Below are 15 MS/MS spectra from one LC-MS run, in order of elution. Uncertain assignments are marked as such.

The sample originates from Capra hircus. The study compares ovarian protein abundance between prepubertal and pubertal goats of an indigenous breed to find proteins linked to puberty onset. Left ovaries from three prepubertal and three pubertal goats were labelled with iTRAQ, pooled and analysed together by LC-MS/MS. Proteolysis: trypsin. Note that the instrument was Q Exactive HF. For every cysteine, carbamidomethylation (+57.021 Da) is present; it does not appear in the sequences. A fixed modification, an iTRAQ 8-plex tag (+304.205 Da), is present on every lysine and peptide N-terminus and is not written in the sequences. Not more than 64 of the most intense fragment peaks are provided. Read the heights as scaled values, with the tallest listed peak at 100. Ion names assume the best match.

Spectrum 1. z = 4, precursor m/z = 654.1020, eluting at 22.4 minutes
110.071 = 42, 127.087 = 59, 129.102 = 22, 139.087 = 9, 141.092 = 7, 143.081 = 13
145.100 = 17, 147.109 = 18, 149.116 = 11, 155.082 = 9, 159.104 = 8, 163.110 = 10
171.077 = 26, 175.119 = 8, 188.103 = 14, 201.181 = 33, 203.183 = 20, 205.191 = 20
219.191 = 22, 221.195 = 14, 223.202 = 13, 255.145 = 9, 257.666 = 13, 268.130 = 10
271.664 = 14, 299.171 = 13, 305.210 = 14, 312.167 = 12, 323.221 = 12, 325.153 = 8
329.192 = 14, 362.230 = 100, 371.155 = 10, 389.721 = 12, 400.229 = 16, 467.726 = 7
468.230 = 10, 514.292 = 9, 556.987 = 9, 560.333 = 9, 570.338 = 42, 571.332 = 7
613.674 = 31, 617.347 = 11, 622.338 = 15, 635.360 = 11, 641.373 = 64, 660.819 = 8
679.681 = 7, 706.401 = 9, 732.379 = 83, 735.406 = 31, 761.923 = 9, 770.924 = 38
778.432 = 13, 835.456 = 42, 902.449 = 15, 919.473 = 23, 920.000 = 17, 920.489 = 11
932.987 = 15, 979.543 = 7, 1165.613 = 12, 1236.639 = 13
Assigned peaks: none made
Peptide: unidentified

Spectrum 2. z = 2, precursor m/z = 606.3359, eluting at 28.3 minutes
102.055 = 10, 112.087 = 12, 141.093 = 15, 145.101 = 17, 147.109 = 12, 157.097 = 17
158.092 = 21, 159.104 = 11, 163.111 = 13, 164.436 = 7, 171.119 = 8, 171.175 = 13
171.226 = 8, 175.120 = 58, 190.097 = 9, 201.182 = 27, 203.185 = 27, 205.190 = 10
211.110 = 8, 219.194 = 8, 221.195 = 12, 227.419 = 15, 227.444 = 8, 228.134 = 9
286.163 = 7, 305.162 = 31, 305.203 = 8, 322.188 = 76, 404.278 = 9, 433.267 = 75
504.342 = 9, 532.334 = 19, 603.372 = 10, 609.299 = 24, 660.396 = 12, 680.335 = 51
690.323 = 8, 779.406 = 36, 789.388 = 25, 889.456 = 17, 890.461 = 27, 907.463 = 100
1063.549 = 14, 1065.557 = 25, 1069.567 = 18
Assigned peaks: 102.06 (E immonium), 112.09 (R-17 immonium), 158.09 (y1-17), 175.12 (y1), 228.13 (int(VAG)), 305.16 (y2-17), 322.19 (y2), 433.27 (b1), 504.34 (a2), 532.33 (b2), 603.37 (b3), 609.30 (y5), 660.40 (b4), 680.34 (y6), 779.41 (y7)
Peptide: QVAGTEFR
Confidence: 85%
Monoisotopic mass: 1210.6613 Da | Cleavages seen: 6 of 7 | Residues the ladder does not order: T5-E6

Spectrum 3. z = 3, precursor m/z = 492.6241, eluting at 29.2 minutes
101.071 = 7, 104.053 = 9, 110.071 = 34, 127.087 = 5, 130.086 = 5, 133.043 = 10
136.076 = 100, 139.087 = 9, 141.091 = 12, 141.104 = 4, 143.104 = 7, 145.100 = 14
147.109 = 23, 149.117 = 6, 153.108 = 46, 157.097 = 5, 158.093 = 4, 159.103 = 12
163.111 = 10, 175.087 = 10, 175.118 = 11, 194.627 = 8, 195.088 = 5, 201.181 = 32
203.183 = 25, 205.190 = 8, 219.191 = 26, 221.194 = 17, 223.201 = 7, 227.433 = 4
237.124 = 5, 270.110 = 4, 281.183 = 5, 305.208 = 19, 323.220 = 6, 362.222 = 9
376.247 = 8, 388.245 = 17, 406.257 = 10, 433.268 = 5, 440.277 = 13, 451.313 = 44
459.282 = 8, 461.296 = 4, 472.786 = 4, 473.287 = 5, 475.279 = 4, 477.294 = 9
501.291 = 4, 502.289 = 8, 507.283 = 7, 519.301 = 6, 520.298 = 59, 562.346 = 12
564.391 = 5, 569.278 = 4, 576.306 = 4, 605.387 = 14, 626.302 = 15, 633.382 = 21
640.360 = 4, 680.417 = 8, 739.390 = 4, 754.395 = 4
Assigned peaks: 101.07 (Q immonium), 136.08 (Y immonium), 305.21 (intact tag), 406.26 (b1), 451.31 (y1), 502.29 (b2-18), 520.30 (b2), 562.35 (y2-17), 605.39 (a3), 633.38 (b3), 680.42 (y3)
Peptide: TNIYTQK
Confidence: 65%

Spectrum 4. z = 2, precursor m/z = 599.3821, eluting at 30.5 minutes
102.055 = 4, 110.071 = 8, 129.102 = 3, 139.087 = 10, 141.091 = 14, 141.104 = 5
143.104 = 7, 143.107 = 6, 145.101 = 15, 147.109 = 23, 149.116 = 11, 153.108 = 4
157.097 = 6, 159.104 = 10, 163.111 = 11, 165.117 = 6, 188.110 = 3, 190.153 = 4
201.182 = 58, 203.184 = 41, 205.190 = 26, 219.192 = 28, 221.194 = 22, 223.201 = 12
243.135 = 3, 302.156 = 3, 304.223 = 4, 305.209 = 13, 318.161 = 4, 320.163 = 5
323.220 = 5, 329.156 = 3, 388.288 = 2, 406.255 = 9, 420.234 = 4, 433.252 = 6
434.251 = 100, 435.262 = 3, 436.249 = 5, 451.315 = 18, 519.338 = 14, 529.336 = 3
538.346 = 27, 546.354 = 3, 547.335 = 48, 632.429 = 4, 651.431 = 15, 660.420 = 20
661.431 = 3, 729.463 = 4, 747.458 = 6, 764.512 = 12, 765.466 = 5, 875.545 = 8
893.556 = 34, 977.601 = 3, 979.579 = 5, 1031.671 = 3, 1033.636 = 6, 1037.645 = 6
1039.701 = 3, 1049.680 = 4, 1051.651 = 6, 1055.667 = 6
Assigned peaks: none made
Peptide: none found

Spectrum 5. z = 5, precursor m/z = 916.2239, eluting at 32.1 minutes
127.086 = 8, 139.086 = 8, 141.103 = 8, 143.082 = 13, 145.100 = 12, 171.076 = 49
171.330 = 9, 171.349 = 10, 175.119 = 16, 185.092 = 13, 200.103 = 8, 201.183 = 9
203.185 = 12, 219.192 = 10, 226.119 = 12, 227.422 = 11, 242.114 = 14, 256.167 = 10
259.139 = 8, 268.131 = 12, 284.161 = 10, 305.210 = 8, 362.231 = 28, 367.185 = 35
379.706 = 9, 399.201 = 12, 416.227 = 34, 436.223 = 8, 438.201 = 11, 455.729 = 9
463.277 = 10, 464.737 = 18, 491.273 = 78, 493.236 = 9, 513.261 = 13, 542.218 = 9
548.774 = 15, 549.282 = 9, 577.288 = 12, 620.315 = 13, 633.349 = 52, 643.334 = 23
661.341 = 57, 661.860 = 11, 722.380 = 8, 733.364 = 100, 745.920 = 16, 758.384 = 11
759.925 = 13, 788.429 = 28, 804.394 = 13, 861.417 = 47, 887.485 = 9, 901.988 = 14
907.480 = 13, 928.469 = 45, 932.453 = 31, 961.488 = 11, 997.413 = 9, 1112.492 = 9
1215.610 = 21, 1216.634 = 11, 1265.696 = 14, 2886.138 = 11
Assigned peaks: none made
Peptide: none found

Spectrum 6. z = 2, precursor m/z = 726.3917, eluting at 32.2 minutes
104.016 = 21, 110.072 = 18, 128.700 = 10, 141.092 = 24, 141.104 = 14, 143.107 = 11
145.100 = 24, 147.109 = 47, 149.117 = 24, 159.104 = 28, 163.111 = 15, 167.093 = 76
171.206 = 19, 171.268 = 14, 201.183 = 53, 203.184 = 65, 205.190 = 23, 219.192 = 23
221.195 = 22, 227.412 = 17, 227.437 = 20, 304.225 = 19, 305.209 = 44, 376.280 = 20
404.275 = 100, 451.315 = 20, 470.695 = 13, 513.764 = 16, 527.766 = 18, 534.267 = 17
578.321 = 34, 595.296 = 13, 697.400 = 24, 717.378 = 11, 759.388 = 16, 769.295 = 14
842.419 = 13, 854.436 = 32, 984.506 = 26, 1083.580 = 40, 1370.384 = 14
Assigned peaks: none made
Peptide: no reliable match

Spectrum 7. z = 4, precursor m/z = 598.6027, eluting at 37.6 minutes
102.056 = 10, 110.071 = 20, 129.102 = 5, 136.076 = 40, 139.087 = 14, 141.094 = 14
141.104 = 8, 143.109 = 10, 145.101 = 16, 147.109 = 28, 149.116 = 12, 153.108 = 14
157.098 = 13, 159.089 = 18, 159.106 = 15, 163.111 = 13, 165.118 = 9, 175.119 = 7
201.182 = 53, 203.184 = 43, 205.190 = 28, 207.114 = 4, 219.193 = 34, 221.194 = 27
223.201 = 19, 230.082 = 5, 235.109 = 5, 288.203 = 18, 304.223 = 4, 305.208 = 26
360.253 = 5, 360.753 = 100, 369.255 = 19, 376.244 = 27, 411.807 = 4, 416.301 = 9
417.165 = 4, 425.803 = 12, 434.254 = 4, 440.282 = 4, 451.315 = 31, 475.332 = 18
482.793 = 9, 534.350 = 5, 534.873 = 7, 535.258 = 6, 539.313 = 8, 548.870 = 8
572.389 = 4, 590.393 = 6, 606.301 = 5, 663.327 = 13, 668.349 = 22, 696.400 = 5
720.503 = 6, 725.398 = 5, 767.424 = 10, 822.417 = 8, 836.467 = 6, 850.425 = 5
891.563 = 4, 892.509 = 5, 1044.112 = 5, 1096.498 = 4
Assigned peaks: 102.06 (E immonium), 136.08 (Y immonium), 360.75 (y3^2+), 376.24 (b1), 451.32 (y1), 482.79 (y5^2+), 539.31 (b2), 590.39 (y2-17), 668.35 (b3), 720.50 (y3), 767.42 (b4), 836.47 (b9^2+)
Peptide: AYEVLKDEDLRK
Confidence: 75%

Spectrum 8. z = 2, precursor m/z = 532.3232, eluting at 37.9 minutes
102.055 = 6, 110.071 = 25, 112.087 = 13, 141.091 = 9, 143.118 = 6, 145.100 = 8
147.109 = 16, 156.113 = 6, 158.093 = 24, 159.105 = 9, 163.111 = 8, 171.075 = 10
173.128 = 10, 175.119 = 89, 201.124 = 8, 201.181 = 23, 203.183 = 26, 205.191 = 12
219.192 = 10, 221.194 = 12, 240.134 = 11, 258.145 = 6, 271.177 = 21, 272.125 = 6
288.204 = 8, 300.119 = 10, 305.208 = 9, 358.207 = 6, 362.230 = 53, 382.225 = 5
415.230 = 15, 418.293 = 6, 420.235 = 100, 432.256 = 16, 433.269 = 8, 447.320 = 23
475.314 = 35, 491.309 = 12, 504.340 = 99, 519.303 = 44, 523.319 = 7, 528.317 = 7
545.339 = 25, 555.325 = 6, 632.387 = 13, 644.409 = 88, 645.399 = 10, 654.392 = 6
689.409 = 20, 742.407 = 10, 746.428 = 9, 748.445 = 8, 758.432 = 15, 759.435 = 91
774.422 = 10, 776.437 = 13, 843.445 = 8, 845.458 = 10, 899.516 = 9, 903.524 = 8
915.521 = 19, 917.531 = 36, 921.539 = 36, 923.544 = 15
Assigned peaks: 112.09 (R-17 immonium), 158.09 (y1-17), 175.12 (y1), 240.13 (int(LGS-18)), 258.15 (int(LGS)), 271.18 (y2-17), 288.20 (y2), 358.21 (y3-17), 415.23 (y4-17), 420.24 (b1), 432.26 (y4), 491.31 (a2), 519.30 (b2), 523.32 (parent-18^2+), 528.32 (y5-17), 545.34 (y5), 632.39 (b3), 644.41 (y6), 689.41 (b4), 748.45 (a5), 758.43 (b5-18), 776.44 (b5)
Peptide: DVLGSLR
Confidence: 90%
Monoisotopic mass: 1062.6340 Da | Cleavages seen: 6 of 6 | Residues the ladder does not order: none

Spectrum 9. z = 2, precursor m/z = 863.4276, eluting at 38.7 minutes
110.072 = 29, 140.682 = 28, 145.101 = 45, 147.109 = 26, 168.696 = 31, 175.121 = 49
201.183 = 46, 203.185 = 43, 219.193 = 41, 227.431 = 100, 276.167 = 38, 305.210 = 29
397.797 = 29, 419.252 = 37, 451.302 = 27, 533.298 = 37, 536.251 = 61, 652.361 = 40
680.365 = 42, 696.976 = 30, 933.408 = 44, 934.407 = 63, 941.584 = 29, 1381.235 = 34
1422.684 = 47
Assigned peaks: 175.12 (y1), 276.17 (y2), 305.21 (intact tag), 419.25 (b1), 533.30 (b2), 536.25 (y4), 652.36 (a3), 680.37 (b3), 933.41 (y8)
Peptide: NNFLPNADMETR
Confidence: 95%
Monoisotopic mass: 1724.8459 Da | Cleavages seen: 7 of 11 | Residues the ladder does not order: P5-D8, M9-E10

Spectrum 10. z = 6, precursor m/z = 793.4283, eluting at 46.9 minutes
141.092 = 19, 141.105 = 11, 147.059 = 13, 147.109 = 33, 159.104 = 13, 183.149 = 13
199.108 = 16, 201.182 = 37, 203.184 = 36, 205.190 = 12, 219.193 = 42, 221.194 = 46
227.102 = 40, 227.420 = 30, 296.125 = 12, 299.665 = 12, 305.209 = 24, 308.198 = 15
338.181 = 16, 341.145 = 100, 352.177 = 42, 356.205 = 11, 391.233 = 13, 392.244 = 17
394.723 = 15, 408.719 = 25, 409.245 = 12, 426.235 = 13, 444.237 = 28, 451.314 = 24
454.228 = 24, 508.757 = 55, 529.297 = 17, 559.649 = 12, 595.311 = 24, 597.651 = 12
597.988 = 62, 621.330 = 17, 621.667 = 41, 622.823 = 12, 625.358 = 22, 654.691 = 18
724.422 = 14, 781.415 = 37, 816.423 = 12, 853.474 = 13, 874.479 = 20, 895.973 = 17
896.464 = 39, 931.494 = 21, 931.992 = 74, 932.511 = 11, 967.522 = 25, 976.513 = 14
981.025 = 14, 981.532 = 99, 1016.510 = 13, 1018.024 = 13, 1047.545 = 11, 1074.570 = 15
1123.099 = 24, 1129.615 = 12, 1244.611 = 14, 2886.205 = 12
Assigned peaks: none made
Peptide: no confident match

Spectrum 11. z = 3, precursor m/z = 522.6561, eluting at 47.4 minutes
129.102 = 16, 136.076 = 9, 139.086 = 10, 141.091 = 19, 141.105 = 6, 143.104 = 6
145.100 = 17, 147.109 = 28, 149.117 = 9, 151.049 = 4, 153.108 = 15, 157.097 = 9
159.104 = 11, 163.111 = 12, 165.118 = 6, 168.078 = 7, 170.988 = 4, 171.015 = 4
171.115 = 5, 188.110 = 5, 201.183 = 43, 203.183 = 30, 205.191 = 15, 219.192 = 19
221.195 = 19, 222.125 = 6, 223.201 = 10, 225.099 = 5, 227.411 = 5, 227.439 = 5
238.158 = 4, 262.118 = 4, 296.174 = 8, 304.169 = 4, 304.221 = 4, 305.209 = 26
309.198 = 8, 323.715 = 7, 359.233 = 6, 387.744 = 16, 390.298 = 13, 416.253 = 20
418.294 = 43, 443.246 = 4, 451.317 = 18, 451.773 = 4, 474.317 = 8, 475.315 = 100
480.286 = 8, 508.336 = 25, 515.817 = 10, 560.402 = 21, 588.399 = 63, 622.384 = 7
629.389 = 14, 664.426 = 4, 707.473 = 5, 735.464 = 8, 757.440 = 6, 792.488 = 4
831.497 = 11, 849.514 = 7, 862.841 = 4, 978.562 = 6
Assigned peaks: none made
Peptide: not identified

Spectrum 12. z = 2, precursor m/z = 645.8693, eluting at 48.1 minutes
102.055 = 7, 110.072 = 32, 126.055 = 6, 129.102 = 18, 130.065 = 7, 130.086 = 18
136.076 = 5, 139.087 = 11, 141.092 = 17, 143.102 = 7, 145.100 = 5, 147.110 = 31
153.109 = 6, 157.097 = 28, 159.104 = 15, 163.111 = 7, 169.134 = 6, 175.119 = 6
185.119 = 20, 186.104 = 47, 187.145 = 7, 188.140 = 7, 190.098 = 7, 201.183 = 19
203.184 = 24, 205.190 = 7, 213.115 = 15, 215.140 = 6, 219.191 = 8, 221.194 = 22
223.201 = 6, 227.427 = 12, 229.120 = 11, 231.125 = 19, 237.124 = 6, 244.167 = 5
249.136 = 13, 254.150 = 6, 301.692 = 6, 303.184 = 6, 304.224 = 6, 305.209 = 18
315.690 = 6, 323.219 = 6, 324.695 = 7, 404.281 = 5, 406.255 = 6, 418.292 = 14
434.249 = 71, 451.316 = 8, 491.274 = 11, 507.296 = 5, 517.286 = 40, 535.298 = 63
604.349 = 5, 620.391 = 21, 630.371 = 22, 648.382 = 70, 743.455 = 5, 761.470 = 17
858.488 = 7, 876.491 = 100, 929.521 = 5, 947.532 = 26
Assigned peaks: none made
Peptide: not identified

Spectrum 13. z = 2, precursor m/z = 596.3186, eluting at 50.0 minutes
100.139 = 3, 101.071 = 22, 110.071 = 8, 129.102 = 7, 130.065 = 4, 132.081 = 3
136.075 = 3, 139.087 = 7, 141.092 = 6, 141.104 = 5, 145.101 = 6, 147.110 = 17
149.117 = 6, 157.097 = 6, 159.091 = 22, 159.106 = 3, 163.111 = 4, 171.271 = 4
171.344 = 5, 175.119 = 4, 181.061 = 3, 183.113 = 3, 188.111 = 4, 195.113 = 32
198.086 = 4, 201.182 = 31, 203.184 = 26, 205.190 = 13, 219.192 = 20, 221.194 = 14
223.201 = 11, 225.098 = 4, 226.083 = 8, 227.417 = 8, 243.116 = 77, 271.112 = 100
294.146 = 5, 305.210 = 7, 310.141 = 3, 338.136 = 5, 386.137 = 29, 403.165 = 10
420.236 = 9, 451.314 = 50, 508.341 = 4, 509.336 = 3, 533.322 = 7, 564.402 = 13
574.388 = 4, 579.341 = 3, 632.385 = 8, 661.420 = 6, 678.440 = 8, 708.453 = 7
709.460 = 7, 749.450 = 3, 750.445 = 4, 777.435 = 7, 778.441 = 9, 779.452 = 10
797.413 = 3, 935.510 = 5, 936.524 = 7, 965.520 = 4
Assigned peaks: none made
Peptide: unidentified

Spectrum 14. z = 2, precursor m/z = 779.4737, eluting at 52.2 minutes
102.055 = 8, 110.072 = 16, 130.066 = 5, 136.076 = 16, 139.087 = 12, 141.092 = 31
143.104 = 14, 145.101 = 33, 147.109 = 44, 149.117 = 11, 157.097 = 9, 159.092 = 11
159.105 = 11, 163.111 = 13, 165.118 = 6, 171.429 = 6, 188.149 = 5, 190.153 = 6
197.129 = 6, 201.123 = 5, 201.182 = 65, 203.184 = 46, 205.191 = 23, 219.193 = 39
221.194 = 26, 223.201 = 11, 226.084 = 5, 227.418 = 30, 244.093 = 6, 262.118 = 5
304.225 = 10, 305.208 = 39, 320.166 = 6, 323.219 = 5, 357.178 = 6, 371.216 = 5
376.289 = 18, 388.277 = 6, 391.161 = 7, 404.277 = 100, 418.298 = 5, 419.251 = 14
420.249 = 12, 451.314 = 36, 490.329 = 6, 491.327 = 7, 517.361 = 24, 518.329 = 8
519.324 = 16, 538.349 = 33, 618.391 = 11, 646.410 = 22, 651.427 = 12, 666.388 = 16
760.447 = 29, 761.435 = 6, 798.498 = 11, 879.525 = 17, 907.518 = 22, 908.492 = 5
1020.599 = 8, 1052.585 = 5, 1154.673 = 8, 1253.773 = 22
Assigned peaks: 102.06 (E immonium), 357.18 (int(LEN)), 376.29 (a1), 391.16 (int(ENF)), 404.28 (b1), 451.31 (y1), 517.36 (b2), 538.35 (y2), 646.41 (b3), 651.43 (y3), 760.45 (b4), 798.50 (y4), 879.53 (a5), 907.52 (b5), 1020.60 (b6), 1154.67 (y7)
Peptide: VLENFLSK
Confidence: 95%
Monoisotopic mass: 1556.9388 Da | Cleavages seen: 7 of 7 | Residues the ladder does not order: none

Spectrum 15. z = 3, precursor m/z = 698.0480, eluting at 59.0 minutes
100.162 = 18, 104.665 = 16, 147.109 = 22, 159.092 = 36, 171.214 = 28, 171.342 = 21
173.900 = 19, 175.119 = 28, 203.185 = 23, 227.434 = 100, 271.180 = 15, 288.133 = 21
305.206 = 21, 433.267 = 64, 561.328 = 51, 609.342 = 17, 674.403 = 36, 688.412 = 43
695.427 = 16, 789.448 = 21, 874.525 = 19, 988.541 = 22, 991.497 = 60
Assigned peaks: 159.09 (W immonium), 175.12 (y1), 271.18 (y2-17), 288.13 (int(TW)), 433.27 (b1), 561.33 (b2), 674.40 (b3), 688.41 (y5), 789.45 (b4), 874.53 (y7), 988.54 (y8), 991.50 (b6)
Peptide: QQLDSDLNSVLTWLR
Confidence: 99%
Monoisotopic mass: 2091.1267 Da | Cleavages seen: 9 of 14 | Residues the ladder does not order: S5-D6, S9-V10, L11-L14